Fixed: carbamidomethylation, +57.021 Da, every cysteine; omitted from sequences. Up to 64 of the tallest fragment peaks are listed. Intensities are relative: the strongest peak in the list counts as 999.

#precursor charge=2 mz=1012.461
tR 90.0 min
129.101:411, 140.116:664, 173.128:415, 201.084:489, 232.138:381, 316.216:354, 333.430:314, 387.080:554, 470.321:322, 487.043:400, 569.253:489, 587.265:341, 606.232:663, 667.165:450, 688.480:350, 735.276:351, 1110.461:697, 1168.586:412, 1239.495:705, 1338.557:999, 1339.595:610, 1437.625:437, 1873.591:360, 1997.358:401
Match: SLAEGEVVEFEVESGDDGR
Est. probability: 90%
Calculated mass: 2022.9018 Da
Measured neutral mass: 2022.907 Da
Order taken from the database: S1-E6, F10-V12, S14-D17, G18-R19
What each peak is:
y12	1338.557
y11	1239.495
y10	1110.461
y6	606.232
int. AE	201.084
b6-18	569.253
y13	1437.625
a2	173.128
y2	232.138
y7	735.276
b6	587.265

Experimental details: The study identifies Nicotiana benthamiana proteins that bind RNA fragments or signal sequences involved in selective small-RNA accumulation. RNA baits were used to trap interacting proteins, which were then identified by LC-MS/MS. Sample conditions: organism: Nicotiana benthamiana. The sample was digested using trypsin. Which instrument and fragmentation? Orbitrap Exploris 480 and HCD.